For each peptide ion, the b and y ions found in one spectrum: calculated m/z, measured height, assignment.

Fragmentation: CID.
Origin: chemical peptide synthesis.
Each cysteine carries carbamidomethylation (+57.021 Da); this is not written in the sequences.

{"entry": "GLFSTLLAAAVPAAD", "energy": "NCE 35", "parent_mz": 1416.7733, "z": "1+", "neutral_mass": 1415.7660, "masses": [472.240, 506.261, 614.314, 619.345, 685.352, 732.429, 798.436, 803.466, 874.503, 911.520, 945.540, 1012.567, 1044.609, 1099.599, 1141.662, 1212.699, 1246.668, 1283.736, 1359.752], "heights": [2, 2, 14, 8, 20, 17, 15, 44, 155, 14, 410, 3, 999, 11, 35, 50, 14, 368, 49], "ion": ["y5", "b5", "y7", "b6", "y8", "b7", "y9", "b8", "b9", "y10", "b10", "y11", "b11", "y12", "b12", "b13", "y13", "b14", "y14"]}

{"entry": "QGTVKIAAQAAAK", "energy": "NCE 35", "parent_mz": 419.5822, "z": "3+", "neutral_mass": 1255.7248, "masses": [147.113, 180.616, 186.087, 218.150, 244.645, 257.653, 280.164, 287.135, 289.187, 314.195, 315.682, 349.713, 360.224, 372.224, 385.232, 386.203, 436.272, 449.261, 485.806, 488.283, 514.298, 520.298, 536.330, 555.817, 559.320, 564.840, 627.382, 630.357, 698.420, 743.441, 769.457, 871.536, 897.515], "heights": [94, 12, 37, 81, 111, 7, 177, 21, 190, 27, 156, 42, 670, 564, 147, 46, 419, 34, 185, 534, 81, 84, 356, 155, 999, 196, 10, 894, 11, 141, 21, 1, 2], "ion": ["y1", "y4²⁺", "b2", "y2", "y5²⁺", "b5²⁺", "y6²⁺", "b3", "y3", "b6²⁺", "y7²⁺", "b7²⁺", "y4", "y8²⁺", "b8²⁺", "b4", "y9²⁺", "b9²⁺", "y10²⁺", "y5", "b5", "b11²⁺", "y11²⁺", "b12²⁺", "y6", "y12²⁺", "b6", "y7", "b7", "y8", "b8", "y9", "b9"]}

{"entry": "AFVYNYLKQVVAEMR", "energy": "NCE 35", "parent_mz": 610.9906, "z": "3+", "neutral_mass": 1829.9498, "masses": [175.119, 218.105, 219.113, 253.623, 303.157, 306.159, 318.181, 352.692, 416.721, 435.202, 480.768, 481.245, 500.269, 506.239, 537.310, 564.298, 595.287, 605.308, 613.832, 618.842, 663.366, 675.864, 698.885, 704.376, 757.395, 758.351, 763.406, 806.929, 828.926, 832.435, 871.435, 880.464, 960.530, 999.530, 1073.614, 1127.588, 1226.657, 1325.725], "heights": [5, 1, 38, 1, 38, 168, 31, 11, 13, 222, 49, 49, 24, 999, 19, 376, 9, 247, 190, 13, 966, 53, 322, 46, 258, 79, 81, 567, 21, 41, 47, 7, 1, 74, 1, 176, 51, 2], "ion": ["y1", "y3²⁺", "b2", "y4²⁺", "y5²⁺", "y2", "b3", "y6²⁺", "y7²⁺", "y3", "y8²⁺", "b4", "b8²⁺", "y4", "y9²⁺", "b9²⁺", "b5", "y5", "b10²⁺", "y10²⁺", "b11²⁺", "y11²⁺", "b12²⁺", "y6", "y12²⁺", "b6", "b13²⁺", "y13²⁺", "b14²⁺", "y7", "b7", "y14²⁺", "y8", "b8", "y9", "b9", "b10", "b11"]}

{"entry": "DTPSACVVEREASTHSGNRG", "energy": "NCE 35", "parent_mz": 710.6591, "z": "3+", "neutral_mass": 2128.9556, "masses": [217.082, 232.140, 314.135, 314.152, 346.183, 364.675, 401.167, 403.205, 408.191, 443.710, 472.204, 490.237, 508.231, 558.261, 586.282, 622.782, 627.296, 650.803, 658.301, 700.337, 701.817, 728.343, 731.303, 749.871, 752.341, 815.375, 820.870, 829.887, 830.371, 864.386, 865.405, 886.413, 908.921, 949.919, 957.448, 959.414, 1015.455, 1115.515, 1171.556, 1244.558, 1300.599, 1315.595, 1402.627, 1503.674], "heights": [13, 3, 35, 35, 8, 33, 7, 41, 29, 59, 14, 132, 12, 31, 108, 87, 134, 60, 75, 91, 460, 27, 12, 88, 9, 78, 50, 247, 247, 47, 214, 24, 239, 45, 999, 23, 8, 3, 5, 18, 4, 7, 6, 6], "ion": ["b2", "y2", "b3", "y6²⁺", "y3", "y7²⁺", "b4", "y4", "y8²⁺", "y9²⁺", "b5", "y5", "y10²⁺", "b10²⁺", "y11²⁺", "b11²⁺", "y6", "y12²⁺", "b12²⁺", "y13²⁺", "b13²⁺", "y7", "b7", "y14²⁺", "b14²⁺", "y8", "b15²⁺", "y15²⁺", "b8", "b16²⁺", "y16²⁺", "y9", "y17²⁺", "b18²⁺", "y18²⁺", "b9", "y10", "b10", "y11", "b11", "y12", "b12", "b13", "b14"]}

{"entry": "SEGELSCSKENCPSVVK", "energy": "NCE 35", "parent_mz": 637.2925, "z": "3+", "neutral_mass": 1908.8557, "masses": [217.082, 246.181, 265.171, 274.103, 345.186, 345.250, 402.208, 403.146, 432.282, 466.729, 516.230, 529.334, 530.776, 554.235, 574.292, 603.262, 611.256, 654.308, 689.365, 691.272, 697.824, 754.366, 763.293, 803.408, 818.887, 832.848, 847.398, 850.325, 882.382, 911.919, 932.451, 978.420, 1060.546, 1107.462, 1147.578, 1221.505, 1307.608, 1381.536, 1565.621], "heights": [56, 6, 1, 14, 3, 3, 3, 29, 2, 2, 24, 38, 18, 10, 29, 11, 17, 77, 23, 20, 262, 284, 5, 15, 60, 9, 999, 5, 13, 8, 13, 3, 1, 2, 1, 1, 1, 1, 1], "ion": ["b2", "y2", "y5²⁺", "b3", "y6²⁺", "y3", "y7²⁺", "b4", "y4", "y8²⁺", "b5", "y5", "y9²⁺", "b10²⁺", "y10²⁺", "b6", "b11²⁺", "y11²⁺", "y6", "b12²⁺", "y12²⁺", "y13²⁺", "b7", "y7", "y14²⁺", "b15²⁺", "y15²⁺", "b8", "b16²⁺", "y16²⁺", "y8", "b9", "y9", "b10", "y10", "b11", "y11", "b12", "b14"]}

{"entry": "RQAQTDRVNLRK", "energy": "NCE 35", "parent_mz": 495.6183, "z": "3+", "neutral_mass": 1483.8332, "masses": [143.087, 147.113, 178.606, 208.653, 242.635, 265.674, 285.167, 293.159, 303.214, 315.208, 350.672, 356.204, 393.259, 416.298, 428.723, 450.772, 478.257, 484.263, 501.296, 530.341, 535.279, 565.325, 585.310, 591.821, 600.844, 629.409, 664.873, 669.871, 700.337, 785.510, 856.438, 900.537, 1069.550, 1182.634], "heights": [1, 7, 1, 2, 6, 3, 36, 7, 13, 12, 5, 63, 666, 32, 203, 25, 88, 999, 70, 55, 173, 12, 37, 171, 232, 87, 210, 164, 502, 6, 9, 1, 1, 1], "ion": ["b2²⁺", "y1", "b3²⁺", "y3²⁺", "b4²⁺", "y4²⁺", "b2", "b5²⁺", "y2", "y5²⁺", "b6²⁺", "b3", "y6²⁺", "y3", "b7²⁺", "y7²⁺", "b8²⁺", "b4", "y8²⁺", "y4", "b9²⁺", "y9²⁺", "b5", "b10²⁺", "y10²⁺", "y5", "y11²⁺", "b11²⁺", "b6", "y6", "b7", "y7", "b9", "b10"]}

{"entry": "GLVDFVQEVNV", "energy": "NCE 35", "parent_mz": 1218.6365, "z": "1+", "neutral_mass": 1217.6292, "masses": [385.208, 532.277, 588.299, 631.345, 687.367, 759.404, 834.436, 888.446, 949.463, 987.515, 1048.531, 1101.557], "heights": [14, 22, 81, 93, 43, 70, 25, 471, 12, 999, 16, 321], "ion": ["b4", "b5", "y5", "b6", "y6", "b7", "y7", "b8", "y8", "b9", "y9", "b10"]}

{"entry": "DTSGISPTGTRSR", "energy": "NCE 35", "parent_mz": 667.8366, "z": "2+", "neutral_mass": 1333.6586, "masses": [217.082, 262.151, 304.114, 339.188, 361.135, 387.714, 418.252, 431.230, 474.219, 487.773, 516.283, 519.300, 537.265, 559.799, 561.251, 576.321, 580.781, 610.323, 677.369, 759.352, 774.422, 816.373, 861.454, 917.421, 974.538, 1031.559, 1073.522, 1118.591, 1160.554], "heights": [4, 7, 2, 2, 14, 19, 4, 24, 11, 7, 24, 5, 3, 32, 10, 7, 4, 999, 1, 1, 22, 2, 22, 1, 2, 1, 7, 1, 14], "ion": ["b2", "y2", "b3", "y6²⁺", "b4", "y7²⁺", "y3", "y8²⁺", "b5", "y9²⁺", "y10²⁺", "y4", "b11²⁺", "y11²⁺", "b6", "y5", "b12²⁺", "y12²⁺", "y6", "b8", "y7", "b9", "y8", "b10", "y9", "y10", "b11", "y11", "b12"]}

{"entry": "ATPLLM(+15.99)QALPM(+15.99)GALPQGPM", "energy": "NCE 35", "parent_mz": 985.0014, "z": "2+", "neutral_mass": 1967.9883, "masses": [304.133, 383.229, 432.191, 496.313, 529.244, 642.328, 643.348, 713.365, 770.387, 771.407, 842.444, 917.422, 955.528, 1014.475, 1052.581, 1127.559, 1198.596, 1199.616, 1256.638, 1326.654, 1327.675, 1440.759, 1473.690, 1537.812, 1586.774, 1665.870, 1722.892, 1819.944], "heights": [8, 3, 2, 12, 266, 79, 25, 5, 18, 16, 79, 7, 583, 999, 3, 116, 17, 23, 3, 26, 86, 331, 24, 3, 15, 22, 17, 1], "ion": ["y3", "b4", "y4", "b5", "y5", "y6", "b6", "y7", "y8", "b7", "b8", "y9", "b9", "y10", "b10", "y11", "y12", "b11", "b12", "y13", "b13", "b14", "y14", "b15", "y15", "b16", "b17", "b18"]}

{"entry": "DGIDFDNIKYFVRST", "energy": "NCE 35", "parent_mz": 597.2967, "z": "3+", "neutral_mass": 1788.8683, "masses": [173.056, 182.103, 207.098, 231.637, 286.140, 305.171, 363.199, 386.703, 401.167, 462.267, 507.293, 509.746, 548.235, 564.314, 609.336, 663.262, 664.812, 695.362, 714.346, 752.875, 772.399, 777.305, 792.396, 809.417, 835.912, 837.928, 890.389, 900.494, 1013.578, 1018.484, 1127.621, 1181.547, 1242.648, 1328.616], "heights": [9, 1, 2, 4, 231, 14, 28, 40, 88, 147, 34, 10, 46, 41, 90, 13, 25, 573, 7, 999, 161, 6, 20, 222, 20, 26, 41, 7, 2, 17, 1, 10, 1, 1], "ion": ["b2", "y3²⁺", "y2", "y4²⁺", "b3", "y5²⁺", "y3", "y6²⁺", "b4", "y4", "y8²⁺", "b9²⁺", "b5", "y9²⁺", "y5", "b6", "b11²⁺", "y11²⁺", "b12²⁺", "y12²⁺", "y6", "b7", "b13²⁺", "y13²⁺", "b14²⁺", "y14²⁺", "b8", "y7", "y8", "b9", "y9", "b10", "y10", "b11"]}

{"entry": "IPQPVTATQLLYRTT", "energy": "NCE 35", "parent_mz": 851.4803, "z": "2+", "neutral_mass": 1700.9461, "masses": [339.203, 377.214, 436.255, 498.280, 533.798, 535.324, 540.278, 584.322, 633.856, 636.372, 653.362, 682.383, 707.409, 741.427, 746.412, 766.446, 791.951, 794.938, 808.456, 894.504, 936.515, 995.552, 1049.599, 1066.589, 1162.683, 1167.637, 1266.705, 1325.746, 1363.758, 1481.848, 1491.817, 1582.895, 1588.869], "heights": [61, 87, 7, 2, 2, 41, 191, 6, 7, 25, 149, 101, 30, 218, 69, 108, 137, 490, 11, 94, 46, 216, 68, 177, 56, 298, 68, 32, 999, 4, 135, 1, 8], "ion": ["b3", "y3", "b4", "y8²⁺", "y9²⁺", "b5", "y4", "y10²⁺", "y11²⁺", "b6", "y5", "y12²⁺", "b7", "b13²⁺", "y13²⁺", "y6", "b14²⁺", "y14²⁺", "b8", "y7", "b9", "y8", "b10", "y9", "b11", "y10", "y11", "b12", "y12", "b13", "y13", "b14", "y14"]}

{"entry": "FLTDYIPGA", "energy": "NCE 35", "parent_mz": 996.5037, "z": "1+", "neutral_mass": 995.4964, "masses": [357.213, 362.207, 477.234, 640.298, 736.351, 753.382, 850.435, 907.456], "heights": [22, 2, 65, 95, 16, 999, 12, 67], "ion": ["y4", "b3", "b4", "b5", "y7", "b6", "b7", "b8"]}

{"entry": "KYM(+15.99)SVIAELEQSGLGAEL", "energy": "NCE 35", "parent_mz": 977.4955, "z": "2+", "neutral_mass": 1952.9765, "masses": [292.166, 332.182, 389.203, 439.201, 502.287, 526.233, 526.278, 559.309, 625.301, 646.341, 698.345, 726.856, 738.385, 774.399, 783.398, 809.423, 811.908, 847.427, 903.442, 911.948, 938.465, 1016.526, 1051.549, 1145.568, 1180.592, 1216.606, 1308.650, 1329.690, 1395.682, 1428.758, 1452.704, 1515.790, 1565.788, 1622.809, 1662.825, 1693.847, 1822.889, 1825.889], "heights": [7, 11, 59, 52, 59, 30, 30, 135, 415, 260, 19, 66, 745, 352, 107, 435, 101, 245, 999, 588, 865, 463, 828, 246, 569, 523, 485, 292, 325, 26, 128, 24, 447, 78, 25, 87, 1, 4], "ion": ["b2", "y3", "y4", "b3", "y5", "b4", "b9²⁺", "y6", "b5", "y7", "b12²⁺", "b13²⁺", "b6", "y8", "b14²⁺", "b7", "b15²⁺", "b16²⁺", "y9", "b17²⁺", "b8", "y10", "b9", "y11", "b10", "y12", "b11", "y13", "b12", "y14", "b13", "y15", "b14", "b15", "y16", "b16", "b17", "y17"]}

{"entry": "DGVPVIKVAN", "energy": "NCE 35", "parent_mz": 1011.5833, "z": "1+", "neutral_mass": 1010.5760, "masses": [303.166, 369.177, 431.261, 468.245, 544.345, 581.329, 643.414, 709.424, 740.466, 808.493, 839.535, 879.530, 896.556], "heights": [2, 13, 116, 72, 121, 262, 6, 104, 380, 999, 21, 859, 370], "ion": ["y3", "b4", "y4", "b5", "y5", "b6", "y6", "b7", "y7", "b8", "y8", "b9", "y9"]}